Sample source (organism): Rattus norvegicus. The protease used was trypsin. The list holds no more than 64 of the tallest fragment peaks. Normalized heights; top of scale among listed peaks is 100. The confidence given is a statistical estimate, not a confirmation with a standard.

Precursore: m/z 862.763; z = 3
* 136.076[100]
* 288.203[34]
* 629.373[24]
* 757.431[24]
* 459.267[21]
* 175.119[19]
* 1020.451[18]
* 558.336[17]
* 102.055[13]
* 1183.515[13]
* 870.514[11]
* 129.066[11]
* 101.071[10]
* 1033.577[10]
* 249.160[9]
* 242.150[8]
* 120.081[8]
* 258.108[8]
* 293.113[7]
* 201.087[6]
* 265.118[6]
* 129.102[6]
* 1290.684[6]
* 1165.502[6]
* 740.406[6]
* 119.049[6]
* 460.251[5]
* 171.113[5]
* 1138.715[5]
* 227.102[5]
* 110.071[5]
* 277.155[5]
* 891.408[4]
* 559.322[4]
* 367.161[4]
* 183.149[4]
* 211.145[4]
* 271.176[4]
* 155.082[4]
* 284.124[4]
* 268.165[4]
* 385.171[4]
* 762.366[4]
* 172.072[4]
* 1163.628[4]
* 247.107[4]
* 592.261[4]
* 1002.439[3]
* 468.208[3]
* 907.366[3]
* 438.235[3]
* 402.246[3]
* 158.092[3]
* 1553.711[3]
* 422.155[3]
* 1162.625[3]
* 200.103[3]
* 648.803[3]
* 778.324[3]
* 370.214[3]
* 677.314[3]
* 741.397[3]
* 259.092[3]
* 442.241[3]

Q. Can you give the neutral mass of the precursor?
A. 2585.267 Da [(m/z − 1.00728) × 3].

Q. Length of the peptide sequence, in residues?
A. Number of residues: 23.

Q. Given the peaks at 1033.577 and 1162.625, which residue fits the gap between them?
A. The peaks are 129.048 apart, matching glutamate (E) with residue mass 129.043.

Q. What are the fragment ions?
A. 175.12 = y1 +R | 288.20 = y2 +I | 402.25 = y3 +N | 459.27 = y4 +G | 558.34 = y5 +V | 629.37 = y6 +A | 757.43 = y7 +Q | 870.51 = y8 +L | 1033.58 = y9 +Y | 1162.63 = y10 +E | 1290.68 = y12 +GA | 211.15 = b2 +LP | 762.37 = b7 | 891.41 = b8 +E | 1020.45 = b9 +E | 1183.52 = b10 +Y | 1553.71 = b14 | 158.09 = y1-NH3 | 271.18 = y2-NH3 | 442.24 = y4-NH3 | 740.41 = y7-NH3 | 1002.44 = b9-H2O | 1165.50 = b10-H2O | 183.15 = a2 | 129.07 = internal GA | 171.11 = internal LG | 172.07 = internal GN | 200.10 = internal QA | 201.09 = internal AE | 227.10 = internal PE | 242.15 = internal LQ | 247.11 = internal TY-H2O | 249.16 = internal YL-CO | 258.11 = internal GAE | 259.09 = internal EE | 265.12 = internal TY | 277.16 = internal YL | 284.12 = internal PEG | 293.11 = internal YE | 385.17 = internal PEGT | 422.16 = internal YEE | 101.07 = imm. Q | 102.06 = imm. E | 136.08 = imm. Y | 1163.63 = y10 isotope

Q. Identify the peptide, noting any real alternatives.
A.
1. LPEGTTYEEYLGAEYLQAVGNIR (0.99)

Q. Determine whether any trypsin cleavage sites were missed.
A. None were missed.

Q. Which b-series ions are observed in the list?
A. b2, b7, b8, b9, b10 and b14.